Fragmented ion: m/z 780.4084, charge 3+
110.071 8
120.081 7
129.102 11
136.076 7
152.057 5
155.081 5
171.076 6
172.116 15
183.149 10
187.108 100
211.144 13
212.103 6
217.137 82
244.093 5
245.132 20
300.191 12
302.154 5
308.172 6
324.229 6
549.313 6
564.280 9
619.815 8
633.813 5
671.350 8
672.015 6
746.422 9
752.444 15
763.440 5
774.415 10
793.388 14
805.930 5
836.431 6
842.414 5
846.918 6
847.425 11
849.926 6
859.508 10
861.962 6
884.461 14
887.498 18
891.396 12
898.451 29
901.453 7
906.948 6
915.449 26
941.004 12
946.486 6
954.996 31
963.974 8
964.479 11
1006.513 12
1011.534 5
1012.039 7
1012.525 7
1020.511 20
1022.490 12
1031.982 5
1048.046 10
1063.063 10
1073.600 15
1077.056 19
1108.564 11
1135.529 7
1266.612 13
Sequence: MIGENVDEKHLPTLDHPIIPA
Certainty: highly likely
Also possible: none
Calculated mass: 2338.1991 Da; Share of listed intensity explained: 52%; Taxon: Homo sapiens; Measured neutral mass: 2338.203 Da; Residues the ladder does not order: M1-I2, E4-L11, P12-D15, P20-A21
Annotation: 187.108 [y2], 217.137 [a2], 915.449 [b16++], 1020.511 [b18++], 245.132 [b2], 1077.056 [b19++], 1073.600 [y10], 211.144 [int LP], 1266.612 [b11], 300.191 [y3], 964.479 [b17++ 13C], 847.425 [b15++ 13C], 1048.046 [y19++], 183.149 [int LP-CO], 564.280 [int PTLDH], 110.071 [imm H], 963.974 [b17++], 1135.529 [b10-H2O], 324.229 [int PII], 846.918 [b15++], 302.154 [b3], 244.093 [int EN], 633.813 [b11++]

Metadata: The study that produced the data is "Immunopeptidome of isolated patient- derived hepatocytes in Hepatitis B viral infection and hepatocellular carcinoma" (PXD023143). The sample was obtained from Homo sapiens. The sample: extract: HLA-I bound peptides (immunoprecipitation). The peptides went into the measurement without being digested by a protease. Instrument: Orbitrap Fusion Lumos; fragmentation: HCD.